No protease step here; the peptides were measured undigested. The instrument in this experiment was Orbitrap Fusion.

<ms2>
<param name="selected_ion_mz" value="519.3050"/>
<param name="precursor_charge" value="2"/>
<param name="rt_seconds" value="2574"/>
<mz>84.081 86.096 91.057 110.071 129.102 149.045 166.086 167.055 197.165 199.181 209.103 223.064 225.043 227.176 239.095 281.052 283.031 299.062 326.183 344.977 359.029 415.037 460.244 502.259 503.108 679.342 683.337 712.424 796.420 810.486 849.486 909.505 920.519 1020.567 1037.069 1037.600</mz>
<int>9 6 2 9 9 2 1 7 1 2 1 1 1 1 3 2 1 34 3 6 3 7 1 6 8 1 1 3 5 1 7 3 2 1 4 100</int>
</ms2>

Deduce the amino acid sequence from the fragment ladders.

The neutral mass is 1036.595 Da for the 2+ precursor at m/z 519.3050.

y series, C-terminal end first, starting from the mass of water plus a proton (19.018):
y(n) 326.183: +307.165 = residues not identified by this step
y(n) 683.337: +357.154 = residues not identified by this step
y(n) 796.420: +113.083 = L/I
y(n) 909.505: +113.085 = L/I
Step from the last y ion to MH+: 128.10 = K

b ladder, starting at 1.007 for a proton, read from the N-terminus:
b(n) 712.424: +711.417 = residues not identified by this step
b(n) 849.486: +137.062 = H
b(n) 920.519: +71.033 = A
How far from the last b ion to MH+ minus water? 99.07 = V

Partial sequence: KLL[357.154]HAV. L stands for leucine or isoleucine, which have the same mass.

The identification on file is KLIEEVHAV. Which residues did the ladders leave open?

357.154 Da is EEV, whose residues add up to 357.154.
Its calculated mass is 1036.592 Da, and the precursor gives 1036.595.

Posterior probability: 99%
Identified fragments: imm(K-NH3) = 84.081, imm(L/I) = 86.096, imm(H) = 110.071, y3 = 326.183, y6 = 683.337, b6 = 712.424, y7 = 796.420, b7 = 849.486, y8 = 909.505, b8 = 920.519, p = 1037.600